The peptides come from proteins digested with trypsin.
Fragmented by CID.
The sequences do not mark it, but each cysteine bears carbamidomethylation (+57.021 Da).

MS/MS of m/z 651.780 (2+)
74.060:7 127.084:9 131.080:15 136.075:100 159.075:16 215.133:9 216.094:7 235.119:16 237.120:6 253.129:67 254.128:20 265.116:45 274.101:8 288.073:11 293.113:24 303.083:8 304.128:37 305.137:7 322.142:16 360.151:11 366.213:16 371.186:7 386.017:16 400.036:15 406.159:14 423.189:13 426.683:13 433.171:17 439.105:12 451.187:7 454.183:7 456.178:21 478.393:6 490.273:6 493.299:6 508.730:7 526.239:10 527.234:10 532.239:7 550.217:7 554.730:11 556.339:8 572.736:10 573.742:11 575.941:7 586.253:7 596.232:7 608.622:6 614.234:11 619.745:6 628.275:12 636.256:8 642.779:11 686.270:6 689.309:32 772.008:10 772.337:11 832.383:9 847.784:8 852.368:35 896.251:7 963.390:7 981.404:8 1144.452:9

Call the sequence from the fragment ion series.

The precursor has m/z 651.780 and charge 2+, which gives a neutral mass of 1301.545 Da.

y ladder as read from the C-terminus, with water plus a proton (19.018) as the base:
y2 253.129: +234.111 = a gap that fits A + Y, or F + S, or H + P (order open)
y3 366.213: +113.084 = L/I
y4 526.239: +160.026 = C(+57.02)
y5 689.309: +163.070 = Y
y6 852.368: +163.059 = Y
y7 981.404: +129.036 = E
y8 1144.452: +163.048 = Y
Going from the last y ion to the whole peptide (MH+): 158.10 = a gap of unknown composition

b ladder, starting at 1.007 for a proton, read from the N-terminus:
b2 159.075: +158.068 = a gap that fits A + S, or G + T (order open)
b3 322.142: +163.067 = Y
b4 451.187: +129.045 = E
b5 614.234: +163.047 = Y

Reading, N- to C-terminus: [158.068]YEYYCL[234.111] (unresolved stretches are given as masses). Any L could be I.

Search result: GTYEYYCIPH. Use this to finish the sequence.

Gap 158.068 -> GT (158.069)
Gap 234.111 -> PH (234.112)
Total: 1301.539 Da calculated, 1301.545 Da from the precursor.

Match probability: 0.99
Labelled peaks: immonium T 74.060, a(2) 131.080, immonium Y 136.075, b(2) 159.075, y(2)-H2O 235.119, int(TY-CO) 237.120, y(2) 253.129, int(TY) 265.116, int(YE) 293.113, b(3)-H2O 304.128, b(3) 322.142, y(3) 366.213, a(4) 423.189, y(6)^2 426.683, b(4)-H2O 433.171, b(4) 451.187, y(4) 526.239, y(8)^2 572.736, b(5)-H2O 596.232, b(5) 614.234, parent-H2O^2 642.779, y(5) 689.309, y(6) 852.368, y(7)-H2O 963.390, y(7) 981.404, y(8) 1144.452